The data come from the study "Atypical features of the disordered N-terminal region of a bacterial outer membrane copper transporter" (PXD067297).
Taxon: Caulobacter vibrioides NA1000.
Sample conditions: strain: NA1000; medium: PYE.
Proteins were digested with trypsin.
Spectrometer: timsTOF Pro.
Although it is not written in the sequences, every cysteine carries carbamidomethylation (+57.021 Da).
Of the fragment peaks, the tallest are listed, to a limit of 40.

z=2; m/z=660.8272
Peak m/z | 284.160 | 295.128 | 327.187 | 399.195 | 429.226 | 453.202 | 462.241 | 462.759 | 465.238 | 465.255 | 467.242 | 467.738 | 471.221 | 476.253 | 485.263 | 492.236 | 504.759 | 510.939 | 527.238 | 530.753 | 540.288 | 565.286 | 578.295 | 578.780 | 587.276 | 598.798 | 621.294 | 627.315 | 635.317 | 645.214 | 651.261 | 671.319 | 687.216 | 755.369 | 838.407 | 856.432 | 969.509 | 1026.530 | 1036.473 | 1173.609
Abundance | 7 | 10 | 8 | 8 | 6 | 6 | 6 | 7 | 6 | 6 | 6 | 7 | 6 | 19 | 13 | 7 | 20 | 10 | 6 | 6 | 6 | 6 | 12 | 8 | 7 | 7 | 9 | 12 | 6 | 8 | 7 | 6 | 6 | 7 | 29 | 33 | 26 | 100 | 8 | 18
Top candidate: RQPTGSQTLGFE
Match confidence: 99%
Alternatives: nothing close
Modified residues: none | Share of listed intensity explained: 68% | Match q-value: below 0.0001 | Protein match: PaaI-family thioesterase (CCNA_02188, A0A0H3C978) | Location: 26-37 | Observed mass: 1319.640 Da | Stretches of unproven order: R1-T4
Annotated peaks:
- y2, 295.128
- y4, 465.238
- y8, 838.407
- b5, 540.288
- b6, 627.315
- b7, 755.369
- b8, 856.432
- b9, 969.509
- b9^2+, 485.263
- b10, 1026.530
- b11, 1173.609
- b4-H2O, 465.255
- b9-H2O^2+, 476.253
- b10-H2O^2+, 504.759
- b11-H2O^2+, 578.295
- b11-NH3^2+, 578.780
- internal PTGSQ, 471.221